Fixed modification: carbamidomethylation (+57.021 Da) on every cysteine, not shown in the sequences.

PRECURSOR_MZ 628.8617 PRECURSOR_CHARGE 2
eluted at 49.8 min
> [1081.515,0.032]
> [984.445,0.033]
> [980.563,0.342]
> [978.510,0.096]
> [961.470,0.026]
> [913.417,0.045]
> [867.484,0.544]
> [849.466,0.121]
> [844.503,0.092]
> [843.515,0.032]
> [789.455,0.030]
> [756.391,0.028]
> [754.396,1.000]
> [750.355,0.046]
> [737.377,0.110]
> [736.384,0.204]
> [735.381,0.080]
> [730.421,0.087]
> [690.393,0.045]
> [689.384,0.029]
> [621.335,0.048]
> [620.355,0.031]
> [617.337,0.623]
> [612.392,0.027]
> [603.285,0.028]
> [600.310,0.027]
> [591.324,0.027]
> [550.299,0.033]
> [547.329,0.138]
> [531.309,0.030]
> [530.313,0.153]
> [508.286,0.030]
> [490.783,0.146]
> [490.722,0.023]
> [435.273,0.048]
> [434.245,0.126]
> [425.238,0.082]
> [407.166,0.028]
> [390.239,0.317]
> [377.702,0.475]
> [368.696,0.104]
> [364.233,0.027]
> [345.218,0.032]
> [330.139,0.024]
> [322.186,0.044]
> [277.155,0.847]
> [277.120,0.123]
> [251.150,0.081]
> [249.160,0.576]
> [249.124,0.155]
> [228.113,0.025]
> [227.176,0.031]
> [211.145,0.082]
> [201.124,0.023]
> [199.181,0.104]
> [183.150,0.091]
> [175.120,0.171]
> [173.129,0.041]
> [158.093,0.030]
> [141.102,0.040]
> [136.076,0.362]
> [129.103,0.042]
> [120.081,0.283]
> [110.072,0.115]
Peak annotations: imm(H) at 110.072; imm(Y) at 136.076; y1-NH3 at 158.093; y1 at 175.120; int LL-CO at 199.181; int LL at 227.176; a2 at 249.160; int LH at 251.150; b2 at 277.155; int SNQ at 330.139; int LLH at 364.233; y6-H2O²⁺ at 368.696; y6²⁺ at 377.702; b3 at 390.239; y7-H2O²⁺ at 425.238; y7²⁺ at 434.245; y8²⁺ at 490.783; y9²⁺ at 547.329; y5-NH3 at 600.310; y5 at 617.337; prec-NH3²⁺ at 620.355; y6-H2O at 736.384; y6-NH3 at 737.377; y6 at 754.396; y7-H2O at 849.466; y7 at 867.484; y8 at 980.563
Possible peptides:
  YLLLHSNQLR (confident)
Molecular formula: C57H93N17O15 | Monoisotopic mass: 1255.7037 Da | Matched intensity: 76% | Precursor neutral mass: 1255.709 Da | Order taken from the database: S6-L9

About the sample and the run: Species: Homo sapiens. Ion dissociation was performed by HCD.